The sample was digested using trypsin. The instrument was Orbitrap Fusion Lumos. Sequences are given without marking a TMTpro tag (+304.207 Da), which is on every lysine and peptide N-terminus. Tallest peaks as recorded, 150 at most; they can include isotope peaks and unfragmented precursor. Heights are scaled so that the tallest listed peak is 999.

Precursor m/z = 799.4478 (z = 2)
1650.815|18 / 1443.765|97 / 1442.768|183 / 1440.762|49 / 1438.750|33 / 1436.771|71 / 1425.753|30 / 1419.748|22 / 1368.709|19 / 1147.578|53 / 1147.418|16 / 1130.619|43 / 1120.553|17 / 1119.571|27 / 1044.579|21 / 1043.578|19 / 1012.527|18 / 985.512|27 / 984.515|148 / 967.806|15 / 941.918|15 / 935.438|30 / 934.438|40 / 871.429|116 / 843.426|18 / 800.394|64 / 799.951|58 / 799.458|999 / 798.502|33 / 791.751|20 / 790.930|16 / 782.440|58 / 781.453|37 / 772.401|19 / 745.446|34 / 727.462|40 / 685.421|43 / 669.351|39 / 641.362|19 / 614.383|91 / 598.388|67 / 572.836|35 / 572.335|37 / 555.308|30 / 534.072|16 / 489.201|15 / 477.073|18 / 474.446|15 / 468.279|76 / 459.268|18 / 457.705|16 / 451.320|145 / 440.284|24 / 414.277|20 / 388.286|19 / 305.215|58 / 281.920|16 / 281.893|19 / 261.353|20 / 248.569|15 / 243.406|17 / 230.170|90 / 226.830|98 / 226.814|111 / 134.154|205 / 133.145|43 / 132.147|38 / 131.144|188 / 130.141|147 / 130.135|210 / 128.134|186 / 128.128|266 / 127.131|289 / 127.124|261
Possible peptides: {"YSNMALYK": "99%"}
Modifications: only the fixed ones | Error: -1.3 ppm | Bond coverage: 6 of 7 | Observed mass: 1596.881 Da
Annotated peaks: y1 +K at 451.320, y2 +Y at 614.383, y3 +L at 727.462, y6 +NMA at 1043.578, y7 +S at 1130.619, b1 +Y at 468.279, b2 +S at 555.308, b3 +N at 669.351, b5 +MA at 871.429, b6 +L at 984.515, b7 +Y at 1147.578, a1 at 440.284, a3 at 641.362, precursor-NH3 2+ at 790.930, intact tag at 305.215, reporter ion at 127.124, reporter ion at 127.131, reporter ion at 128.128, reporter ion at 128.134, reporter ion at 130.135, reporter ion at 130.141, reporter ion at 131.144, reporter ion at 132.147, reporter ion at 133.145, reporter ion at 134.154, b6 M+1 at 985.512, y6 M+1 at 1044.579